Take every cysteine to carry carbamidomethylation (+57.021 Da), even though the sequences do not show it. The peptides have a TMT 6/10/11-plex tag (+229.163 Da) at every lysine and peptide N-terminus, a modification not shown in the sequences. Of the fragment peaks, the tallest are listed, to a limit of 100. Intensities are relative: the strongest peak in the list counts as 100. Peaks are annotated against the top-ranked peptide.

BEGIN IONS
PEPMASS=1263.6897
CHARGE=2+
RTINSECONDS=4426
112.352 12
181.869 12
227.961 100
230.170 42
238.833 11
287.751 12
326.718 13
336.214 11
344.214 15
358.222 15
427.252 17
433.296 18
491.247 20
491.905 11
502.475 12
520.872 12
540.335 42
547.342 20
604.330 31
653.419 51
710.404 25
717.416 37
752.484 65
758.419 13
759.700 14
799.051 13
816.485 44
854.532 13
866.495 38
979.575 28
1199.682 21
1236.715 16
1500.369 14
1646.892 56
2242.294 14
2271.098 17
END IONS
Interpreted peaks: 433.296 = y2 +GK; 547.342 = y3 +N; 710.404 = y4 +Y; 866.495 = y6 +GV; 979.575 = y7 +I; 1236.715 = y10 +GSI; 344.214 = b1 +N; 491.247 = b2 +M(+15.99); 604.330 = b3 +I; 717.416 = b4 +I; 816.485 = b5 +V; 1646.892 = y14-CH4SO; 427.252 = b2-CH4SO; 540.335 = b3-CH4SO; 653.419 = b4-CH4SO; 752.484 = b5-CH4SO; 230.170 = tag ion
Suggested sequence: NM(+15.99)IIVPEM(+15.99)TGSIIGVYNGK [0.99]
Mass error: +0.4 ppm
Intensity explained: 62%
Cleavages seen: 11 of 18
Taxon: Drosophila melanogaster
Neutral mass: 2525.365 Da
Residues whose order the peaks leave open: P6-T9, G10-I12, G14-V15, G18-K19

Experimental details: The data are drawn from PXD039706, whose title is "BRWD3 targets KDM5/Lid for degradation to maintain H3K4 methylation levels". Taxonomy: Drosophila melanogaster. The sample: material: embryos; time: 18-24 h after egg laying; extract: anti-HA immunoprecipitation; mixed conditions: BRWD3-HA IP and Oregon-R control IP, 3 replicates each. The peptides come from proteins digested with trypsin. The spectra come from Orbitrap Fusion, and fragmentation was by HCD.